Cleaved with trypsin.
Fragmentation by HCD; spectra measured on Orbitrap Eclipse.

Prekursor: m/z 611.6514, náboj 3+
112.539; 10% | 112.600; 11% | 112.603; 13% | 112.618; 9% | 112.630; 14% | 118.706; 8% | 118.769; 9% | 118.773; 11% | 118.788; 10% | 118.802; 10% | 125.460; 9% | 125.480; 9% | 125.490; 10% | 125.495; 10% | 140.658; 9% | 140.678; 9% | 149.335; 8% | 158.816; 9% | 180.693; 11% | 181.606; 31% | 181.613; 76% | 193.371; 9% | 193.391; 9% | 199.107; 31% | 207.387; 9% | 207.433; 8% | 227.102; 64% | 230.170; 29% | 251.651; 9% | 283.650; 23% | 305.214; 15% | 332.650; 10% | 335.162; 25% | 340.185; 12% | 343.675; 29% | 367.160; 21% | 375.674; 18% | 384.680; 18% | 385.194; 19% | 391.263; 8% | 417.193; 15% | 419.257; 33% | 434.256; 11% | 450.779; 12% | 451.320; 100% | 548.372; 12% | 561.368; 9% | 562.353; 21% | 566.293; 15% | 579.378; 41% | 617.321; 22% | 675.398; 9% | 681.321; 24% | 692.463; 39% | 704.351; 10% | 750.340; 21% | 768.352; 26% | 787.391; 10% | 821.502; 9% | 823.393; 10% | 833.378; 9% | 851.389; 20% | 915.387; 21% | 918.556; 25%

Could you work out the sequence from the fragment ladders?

For precursor m/z 611.6514 and charge 3+: neutral mass 1831.932 Da.

y ladder, starting at 19.018 for water plus a proton, read from the C-terminus:
y1 451.320: +432.302 = K(+304.21)
y2 579.378: +128.058 = Q
y3 692.463: +113.085 = L/I
y4 821.502: +129.039 = E
y5 918.556: +97.054 = P
From the final y ion to the full peptide (MH+): 914.38 = an unassigned stretch

From the N-terminus, the b series, with one proton (1.007) as its origin:
b1 419.257: +418.250 = N with the terminal +304.21
b2 566.293: +147.036 = M(+15.99)
b3 681.321: +115.028 = D
b4 768.352: +87.031 = S
b5 915.387: +147.035 = M(+15.99)

With a calculated mass of 1831.931 Da, (+304.21)-NM(+15.99)DSM(+15.99)PELQK(+304.21) is the matched peptide. Caveat: nothing in these steps tells L from I.

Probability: 0.99
Annotation: 451.320 y1, 579.378 y2, 692.463 y3, 419.257 b1, 768.352 b4, 918.556 y5, 681.321 b3, 617.321 b3-CH4SO, 750.340 b4-H2O, 915.387 b5, 562.353 y2-NH3, 851.389 b5-CH4SO, 305.214 whole tag, 566.293 b2, 340.185 int(PEL), 450.779 y5-H2O++, 704.351 b4-CH4SO, 821.502 y4, 561.368 y2-H2O, 391.263 a1